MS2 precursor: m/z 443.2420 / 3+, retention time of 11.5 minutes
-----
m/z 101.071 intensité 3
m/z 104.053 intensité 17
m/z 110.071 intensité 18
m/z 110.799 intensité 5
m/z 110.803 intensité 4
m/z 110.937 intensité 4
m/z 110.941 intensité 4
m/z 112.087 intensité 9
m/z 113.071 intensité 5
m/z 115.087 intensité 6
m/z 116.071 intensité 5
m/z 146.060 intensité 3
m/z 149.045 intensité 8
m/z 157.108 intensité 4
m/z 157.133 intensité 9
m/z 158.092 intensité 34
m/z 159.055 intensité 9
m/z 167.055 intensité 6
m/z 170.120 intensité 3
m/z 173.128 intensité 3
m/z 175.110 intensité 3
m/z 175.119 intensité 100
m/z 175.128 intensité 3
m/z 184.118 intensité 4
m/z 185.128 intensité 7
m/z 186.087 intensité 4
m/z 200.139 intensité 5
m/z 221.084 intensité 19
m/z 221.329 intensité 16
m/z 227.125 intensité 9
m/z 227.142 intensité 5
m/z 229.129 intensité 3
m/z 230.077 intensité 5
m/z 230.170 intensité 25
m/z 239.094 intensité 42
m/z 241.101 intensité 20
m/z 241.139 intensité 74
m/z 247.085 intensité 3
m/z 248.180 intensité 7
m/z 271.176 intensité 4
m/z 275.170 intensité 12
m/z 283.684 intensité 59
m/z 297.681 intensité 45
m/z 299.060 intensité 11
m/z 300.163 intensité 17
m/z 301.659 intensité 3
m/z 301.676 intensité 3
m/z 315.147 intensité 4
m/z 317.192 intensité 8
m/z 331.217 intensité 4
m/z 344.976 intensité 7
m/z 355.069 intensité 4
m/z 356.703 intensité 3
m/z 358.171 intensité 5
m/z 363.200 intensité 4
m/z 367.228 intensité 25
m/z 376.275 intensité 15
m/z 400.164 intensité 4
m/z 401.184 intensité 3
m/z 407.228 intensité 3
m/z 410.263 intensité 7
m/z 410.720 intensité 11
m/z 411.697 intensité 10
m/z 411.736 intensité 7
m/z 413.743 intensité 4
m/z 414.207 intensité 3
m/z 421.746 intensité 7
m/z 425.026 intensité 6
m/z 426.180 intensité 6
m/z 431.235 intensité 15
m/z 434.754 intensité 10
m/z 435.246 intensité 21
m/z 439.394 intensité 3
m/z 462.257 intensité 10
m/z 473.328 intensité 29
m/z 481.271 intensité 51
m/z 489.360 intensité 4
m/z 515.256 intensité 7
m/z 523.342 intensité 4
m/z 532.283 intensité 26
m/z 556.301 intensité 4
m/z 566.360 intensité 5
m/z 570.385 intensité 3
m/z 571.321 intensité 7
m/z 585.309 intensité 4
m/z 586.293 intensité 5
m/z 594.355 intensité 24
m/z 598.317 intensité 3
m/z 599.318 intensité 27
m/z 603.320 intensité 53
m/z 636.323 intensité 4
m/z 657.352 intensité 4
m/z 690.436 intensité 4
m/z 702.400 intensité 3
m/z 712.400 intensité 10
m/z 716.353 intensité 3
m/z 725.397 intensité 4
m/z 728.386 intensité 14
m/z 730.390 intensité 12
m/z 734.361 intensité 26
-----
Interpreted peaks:
mz,ion
175.119,y1 +R
317.192,y3 +AA
431.235,y4 +N
532.283,y5 +T
603.320,y6 +A
734.361,y7 +M
367.228,b1 +[+229.1629]-H
184.118,b1²⁺
481.271,b2 +N
241.139,b2²⁺
594.355,b3 +L
297.681,b3²⁺
725.397,b4 +M
363.200,b4²⁺
157.108,y1-H2O
158.092,y1-NH3
229.129,y2-NH3
300.163,y3-NH3
414.207,y4-NH3
515.256,y5-NH3
585.309,y6-H2O
586.293,y6-NH3
716.353,y7-H2O
566.360,a3
186.087,int. NA
358.171,int. ATNA
104.053,immonium M
110.071,immonium H
112.087,immonium R-NH3
230.170,cleaved tag
Peptide matches:
* [+229.1629]-HNLMATNAAR [confident, 99%]
PTMs: a TMT 6/10/11-plex tag on the N-terminus
Molecular formula: C52[13C]4H95N18[15N]O16S
Intensity explained: 51%
Bond coverage: 8 of 9
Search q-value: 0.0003
Stretches of unproven order: none

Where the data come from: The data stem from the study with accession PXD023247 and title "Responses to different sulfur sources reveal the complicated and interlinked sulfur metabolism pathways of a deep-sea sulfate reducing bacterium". Sampled organism(s): Oceanidesulfovibrio marinus. Sample conditions: run type: fraction series; strain: CS1; material: cells. Digestion: trypsin. Instrument: Q Exactive Plus; fragmentation: HCD.